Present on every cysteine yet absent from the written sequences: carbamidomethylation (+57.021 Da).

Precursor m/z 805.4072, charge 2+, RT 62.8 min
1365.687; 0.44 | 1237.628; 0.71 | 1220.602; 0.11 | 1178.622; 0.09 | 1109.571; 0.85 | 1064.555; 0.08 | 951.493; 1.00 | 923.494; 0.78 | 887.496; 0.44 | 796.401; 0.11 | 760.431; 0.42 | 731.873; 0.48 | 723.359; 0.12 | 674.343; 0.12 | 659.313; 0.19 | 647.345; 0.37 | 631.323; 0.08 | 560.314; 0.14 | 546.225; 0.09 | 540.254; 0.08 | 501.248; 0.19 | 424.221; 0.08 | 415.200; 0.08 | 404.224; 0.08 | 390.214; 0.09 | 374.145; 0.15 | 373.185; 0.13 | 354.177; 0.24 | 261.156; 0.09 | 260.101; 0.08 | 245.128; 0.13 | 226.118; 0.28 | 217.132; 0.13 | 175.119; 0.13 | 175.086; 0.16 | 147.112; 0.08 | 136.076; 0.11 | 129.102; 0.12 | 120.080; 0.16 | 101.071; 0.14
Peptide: FPQQWYLSGVTQR (confidence 99%)
PTMs: none
Molecular formula: C75H108N20O20
Explained intensity: 69%
Backbone bonds with an ion: 10 of 12
Protein match: Furin (FURIN, P09958)
Precursor neutral mass: 1608.800 Da
Residues the ladder does not order: G9-V10, T11-Q12
Fragment assignments:
y9	1109.57
y8	923.49
y10	1237.63
y12^2	731.87
y11	1365.69
y7	760.43
y6	647.35
int. PQ	226.12
int. PQQ	354.18
b4	501.25
imm(F)	120.08
imm(Q)	101.07
y5	560.31
b2	245.13
y1	175.12
a2	217.13
b3	373.19
y11-18^2	674.34
y12-17^2	723.36
imm(Y)	136.08
y10-17	1220.60
p-18^2	796.40
int. PQQW	540.25
y3	404.22

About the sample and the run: Biological source: Homo sapiens. The protein sample was treated with trypsin for digestion. Precursors were fragmented using HCD.